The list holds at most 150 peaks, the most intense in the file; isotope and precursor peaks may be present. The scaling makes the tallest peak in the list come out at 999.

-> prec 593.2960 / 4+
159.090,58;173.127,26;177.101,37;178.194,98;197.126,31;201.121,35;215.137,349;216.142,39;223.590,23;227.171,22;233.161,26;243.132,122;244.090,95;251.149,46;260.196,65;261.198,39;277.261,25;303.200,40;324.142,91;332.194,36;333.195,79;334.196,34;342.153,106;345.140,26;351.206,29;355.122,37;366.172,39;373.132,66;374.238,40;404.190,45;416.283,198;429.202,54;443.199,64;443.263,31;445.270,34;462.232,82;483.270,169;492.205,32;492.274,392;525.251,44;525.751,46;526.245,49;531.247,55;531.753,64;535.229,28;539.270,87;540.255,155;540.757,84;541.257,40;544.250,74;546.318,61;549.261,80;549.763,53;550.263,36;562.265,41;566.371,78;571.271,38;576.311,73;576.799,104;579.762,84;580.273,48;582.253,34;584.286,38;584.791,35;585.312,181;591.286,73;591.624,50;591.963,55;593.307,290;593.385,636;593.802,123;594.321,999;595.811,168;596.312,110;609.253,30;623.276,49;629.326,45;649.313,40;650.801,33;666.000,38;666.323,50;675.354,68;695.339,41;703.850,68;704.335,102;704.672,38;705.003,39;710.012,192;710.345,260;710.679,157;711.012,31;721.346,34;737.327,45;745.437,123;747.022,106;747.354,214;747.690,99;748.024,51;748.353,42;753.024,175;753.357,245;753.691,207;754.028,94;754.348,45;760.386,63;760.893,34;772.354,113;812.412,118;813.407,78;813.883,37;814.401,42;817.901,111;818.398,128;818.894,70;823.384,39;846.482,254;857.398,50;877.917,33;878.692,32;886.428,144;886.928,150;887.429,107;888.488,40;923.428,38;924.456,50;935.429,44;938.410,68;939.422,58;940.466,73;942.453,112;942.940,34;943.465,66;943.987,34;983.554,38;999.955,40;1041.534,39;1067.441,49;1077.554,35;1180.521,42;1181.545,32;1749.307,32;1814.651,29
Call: LEDQLHDLTDLHQHETANLK
Reliability: almost certain
Other possibilities: none
Modifications: none; Mass error: -2.6 ppm; Bonds covered: 15 of 19; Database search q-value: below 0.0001; From protein: Transmembrane and coiled-coil domain protein 3 (TMCC3, Q9ULS5); Location: 336-355; Organism: Homo sapiens; Order taken from the database: D3-L5, T9-D10, L19-K20
Peak identities: 215.137 = a2, 216.142 = a2 iso1, 243.132 = b2, 260.196 = y2, 355.122 = internal-EDQ-H2O, 366.172 = internal-LHD, 373.132 = internal-EDQ, 374.238 = y3, 445.270 = y4, 462.232 = y8-NH3++, 539.270 = y9++, 546.318 = y5, 582.253 = b10-NH3++, 591.286 = y15+++, 591.624 = y15+++ iso1, 591.963 = y15+++ iso2, 595.811 = y10++, 596.312 = y10++ iso1, 666.323 = b17+++, 675.354 = y6, 695.339 = y12-NH3++, 703.850 = y12++, 704.335 = b18+++, 704.672 = b18+++ iso1, 705.003 = b18+++ iso2, 710.012 = y18+++, 710.345 = y18+++ iso1, 710.679 = y18+++ iso2, 711.012 = y18+++ iso3, 753.024 = y19+++, 753.357 = y19+++ iso1, 753.691 = y19+++ iso2, 754.028 = y19+++ iso3, 760.386 = y13++, 760.893 = y13++ iso1, 812.412 = y7, 817.901 = y14++, 818.398 = y14++ iso1, 818.894 = y14++ iso2, 877.917 = y15-NH3++, 886.428 = y15++, 886.928 = y15++ iso1, 887.429 = y15++ iso2, 940.466 = y8, 1077.554 = y9, 1180.521 = b10

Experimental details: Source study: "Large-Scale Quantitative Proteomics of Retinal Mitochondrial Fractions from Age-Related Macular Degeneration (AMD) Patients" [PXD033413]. Species: Homo sapiens. Sample conditions: material: retinal pigment epithelium, organelle-enriched fraction; clinical group: no AMD (Minnesota Grading System stage 1). For digestion, trypsin was used. These spectra were measured on Orbitrap Fusion Lumos.